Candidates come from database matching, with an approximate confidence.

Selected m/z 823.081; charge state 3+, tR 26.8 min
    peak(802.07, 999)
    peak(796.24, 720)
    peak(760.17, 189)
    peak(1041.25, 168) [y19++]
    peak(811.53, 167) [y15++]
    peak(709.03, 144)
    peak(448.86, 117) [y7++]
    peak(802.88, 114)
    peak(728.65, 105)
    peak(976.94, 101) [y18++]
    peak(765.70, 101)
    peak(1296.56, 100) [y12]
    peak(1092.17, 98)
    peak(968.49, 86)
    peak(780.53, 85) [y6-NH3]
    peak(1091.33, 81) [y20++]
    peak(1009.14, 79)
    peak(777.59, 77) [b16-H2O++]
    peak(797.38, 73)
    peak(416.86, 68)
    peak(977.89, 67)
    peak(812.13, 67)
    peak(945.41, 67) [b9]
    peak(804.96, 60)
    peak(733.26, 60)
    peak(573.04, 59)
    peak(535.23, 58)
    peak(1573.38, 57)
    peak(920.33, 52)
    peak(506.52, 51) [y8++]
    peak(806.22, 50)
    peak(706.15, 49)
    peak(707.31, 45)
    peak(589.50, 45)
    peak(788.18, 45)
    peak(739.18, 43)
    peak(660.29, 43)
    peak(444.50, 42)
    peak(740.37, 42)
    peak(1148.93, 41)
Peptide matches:
- ATITKDDTVLLNGGGDVAM(+15.99)M(+15.99)KER, strong, 90%
Modifications: oxidation on M19 and oxidation on M20; Intensity explained: 22%; Observed mass: 2466.221 Da; Residues whose order the peaks leave open: A1-I3, D6-T8, N12-G15, V17-R23

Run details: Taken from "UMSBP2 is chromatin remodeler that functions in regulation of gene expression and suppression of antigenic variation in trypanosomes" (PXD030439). organism=Trypanosoma brucei. Sample conditions: material: cell lysate; treatment: affinity pull-down with TbUMSBP2 bait; extract: high-salt eluate, SDS-PAGE gel band, tryptic digest. For digestion, trypsin was used. The spectra come from LTQ Orbitrap, and fragmentation was by CID. MS2 resolution: low (0.5 m/z tolerance).